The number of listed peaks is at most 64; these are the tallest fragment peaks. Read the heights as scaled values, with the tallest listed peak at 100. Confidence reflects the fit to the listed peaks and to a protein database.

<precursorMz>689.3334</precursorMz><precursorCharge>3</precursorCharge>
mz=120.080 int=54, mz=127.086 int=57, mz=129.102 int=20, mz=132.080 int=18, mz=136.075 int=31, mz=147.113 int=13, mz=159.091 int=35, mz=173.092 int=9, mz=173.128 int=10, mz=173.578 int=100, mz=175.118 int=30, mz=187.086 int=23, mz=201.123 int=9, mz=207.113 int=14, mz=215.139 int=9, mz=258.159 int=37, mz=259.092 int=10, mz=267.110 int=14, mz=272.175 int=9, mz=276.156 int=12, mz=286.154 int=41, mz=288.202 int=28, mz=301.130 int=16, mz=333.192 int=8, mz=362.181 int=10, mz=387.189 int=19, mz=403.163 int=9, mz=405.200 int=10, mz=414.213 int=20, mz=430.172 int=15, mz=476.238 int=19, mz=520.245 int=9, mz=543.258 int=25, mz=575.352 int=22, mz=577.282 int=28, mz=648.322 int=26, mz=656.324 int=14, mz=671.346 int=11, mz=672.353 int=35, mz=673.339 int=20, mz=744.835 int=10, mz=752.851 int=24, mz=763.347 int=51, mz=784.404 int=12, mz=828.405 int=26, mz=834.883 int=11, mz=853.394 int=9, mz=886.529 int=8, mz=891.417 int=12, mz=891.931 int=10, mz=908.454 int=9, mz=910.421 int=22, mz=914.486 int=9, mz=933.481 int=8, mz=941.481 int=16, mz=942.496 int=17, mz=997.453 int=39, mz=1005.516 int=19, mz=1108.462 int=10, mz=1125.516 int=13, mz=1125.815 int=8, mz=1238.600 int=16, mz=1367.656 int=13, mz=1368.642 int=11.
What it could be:
1. VWLYHELQSFDATAEEK - 99%
Formula: C95H136N22O30
Theoretical neutral mass: 2064.9793 Da
Precursor mass error: -0.4 ppm
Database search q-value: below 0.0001
Residues whose order the peaks leave open: V1-W2, L3-Y4
Assignments: {"120.080": "Imm-F", "763.347": "y7", "286.154": "b2", "997.453": "y9", "258.159": "a2", "159.091": "Imm-W", "136.075": "Imm-Y", "577.282": "y5", "828.405": "b6", "648.322": "y6", "543.258": "internal-LYHE", "752.851": "y13++", "910.421": "y8", "414.213": "internal-LYH", "129.102": "y1-H2O", "476.238": "y4", "387.189": "y3-H2O", "941.481": "b7", "1238.600": "y11", "301.130": "internal-YH", "430.172": "internal-YHE", "267.110": "internal-HE", "147.113": "y1", "1367.656": "y12", "1125.516": "y10", "276.156": "y2", "405.200": "y3", "1108.462": "y10-NH3", "259.092": "internal-EE", "173.092": "internal-AT"}

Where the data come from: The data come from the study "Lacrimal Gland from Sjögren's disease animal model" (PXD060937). The sample was prepared from Mus musculus. The digest was prepared with trypsin. MS/MS on Orbitrap Fusion ETD, fragmentation by HCD.